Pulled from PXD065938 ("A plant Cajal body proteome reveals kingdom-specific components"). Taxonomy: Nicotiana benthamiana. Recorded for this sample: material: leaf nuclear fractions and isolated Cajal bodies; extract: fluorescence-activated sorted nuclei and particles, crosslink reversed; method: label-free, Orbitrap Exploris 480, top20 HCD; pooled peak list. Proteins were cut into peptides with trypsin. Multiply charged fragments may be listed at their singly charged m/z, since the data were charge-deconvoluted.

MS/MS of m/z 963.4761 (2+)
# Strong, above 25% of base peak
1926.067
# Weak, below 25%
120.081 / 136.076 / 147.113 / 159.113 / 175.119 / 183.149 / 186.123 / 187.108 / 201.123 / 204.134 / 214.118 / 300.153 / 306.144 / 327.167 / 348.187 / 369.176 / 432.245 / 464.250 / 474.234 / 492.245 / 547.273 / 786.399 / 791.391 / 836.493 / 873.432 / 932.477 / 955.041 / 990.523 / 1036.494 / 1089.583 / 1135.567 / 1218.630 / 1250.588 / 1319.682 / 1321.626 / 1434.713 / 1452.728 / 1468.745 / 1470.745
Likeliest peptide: SVTGFLADVYSPAADEVGK
Conf.: confident, 99%
Modifications: none; Monoisotopic mass: 1924.9418 Da; Precursor mass error: -2.2 ppm; Matched intensity: 48%; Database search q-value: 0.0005; Stretches of unproven order: S1-V2, T3-F5, P12-A14, E16-V17
Fragment ions: [(1321.626, "y13"), (1036.494, "y10"), (1250.588, "y12"), (786.399, "y8"), (873.432, "y9"), (1434.713, "y14"), (474.234, "b5-H2O"), (1135.567, "y11"), (120.081, "imm(F)"), (186.123, "y2-H2O"), (432.245, "y4"), (327.167, "b4-H2O"), (306.144, "internal TGF"), (204.134, "y2"), (187.108, "b2"), (136.076, "imm(Y)"), (492.245, "b5"), (159.113, "a2"), (791.391, "b8"), (201.123, "internal VT"), (464.250, "a5"), (147.113, "y1"), (300.153, "internal LAD"), (547.273, "y5")]